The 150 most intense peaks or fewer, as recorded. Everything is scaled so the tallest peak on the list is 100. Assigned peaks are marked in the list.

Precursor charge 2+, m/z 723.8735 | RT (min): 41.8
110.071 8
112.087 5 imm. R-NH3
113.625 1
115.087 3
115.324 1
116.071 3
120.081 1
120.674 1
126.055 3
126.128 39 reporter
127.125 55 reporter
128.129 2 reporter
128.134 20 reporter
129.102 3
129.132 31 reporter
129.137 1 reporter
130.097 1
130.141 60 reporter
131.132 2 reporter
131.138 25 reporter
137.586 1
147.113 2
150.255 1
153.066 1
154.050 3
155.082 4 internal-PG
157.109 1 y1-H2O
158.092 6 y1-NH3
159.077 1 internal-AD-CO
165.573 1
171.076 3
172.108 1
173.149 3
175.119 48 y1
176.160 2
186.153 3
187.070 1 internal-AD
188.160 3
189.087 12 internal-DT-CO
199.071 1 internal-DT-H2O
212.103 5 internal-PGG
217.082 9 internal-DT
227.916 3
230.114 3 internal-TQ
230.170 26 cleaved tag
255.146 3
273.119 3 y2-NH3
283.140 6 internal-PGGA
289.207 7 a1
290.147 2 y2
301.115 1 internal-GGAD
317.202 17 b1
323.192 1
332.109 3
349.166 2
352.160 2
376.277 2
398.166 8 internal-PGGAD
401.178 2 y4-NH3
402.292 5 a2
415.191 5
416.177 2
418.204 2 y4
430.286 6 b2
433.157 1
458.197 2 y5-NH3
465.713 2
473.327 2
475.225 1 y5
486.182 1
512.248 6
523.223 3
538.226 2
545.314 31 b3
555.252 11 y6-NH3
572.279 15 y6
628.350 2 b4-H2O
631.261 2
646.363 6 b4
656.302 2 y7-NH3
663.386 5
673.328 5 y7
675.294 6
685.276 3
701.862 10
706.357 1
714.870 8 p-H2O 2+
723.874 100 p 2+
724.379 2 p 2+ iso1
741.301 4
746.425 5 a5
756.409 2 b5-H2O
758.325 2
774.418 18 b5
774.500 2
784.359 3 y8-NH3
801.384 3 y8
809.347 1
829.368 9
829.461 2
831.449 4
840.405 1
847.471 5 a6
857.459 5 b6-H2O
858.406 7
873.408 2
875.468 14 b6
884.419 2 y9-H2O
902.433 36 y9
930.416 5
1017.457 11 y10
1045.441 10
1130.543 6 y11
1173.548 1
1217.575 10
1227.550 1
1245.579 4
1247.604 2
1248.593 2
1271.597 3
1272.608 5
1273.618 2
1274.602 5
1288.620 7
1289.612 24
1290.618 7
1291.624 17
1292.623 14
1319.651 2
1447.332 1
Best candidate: (tmt)-SIDTQTPGGADR
Conf.: 99%
Next best: nothing close
Mass error: +0.8 ppm | Intensity explained: 72% | Bonds covered: 10 of 11 | Protein's organism: Homo sapiens | Measured neutral mass: 1445.732 Da | Order taken from the database: G9-A10

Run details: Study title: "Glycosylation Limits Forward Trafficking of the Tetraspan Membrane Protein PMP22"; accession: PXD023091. This sample is of Homo sapiens origin. The study asks how N-glycosylation and ER quality control factors limit plasma membrane trafficking of PMP22 and its Charcot-Marie-Tooth disease variants. Myc-tagged wild type, glycosylation-deficient N41Q and unstable L16P PMP22 were expressed in HEK293 cells and co-immunoprecipitated with anti-myc beads; interacting proteins were quantified by TMT 6-plex against mock (untagged) controls. Sample details: strain: HEK293; material: cell lysate; treatment: anti-myc co-immunoprecipitation (PMP22 bait); extract: anti-myc immunoprecipitate; method: TMT 6-plex, MudPIT LC-MS/MS. The peptides result from digestion with trypsin. Peptide fragmentation: HCD.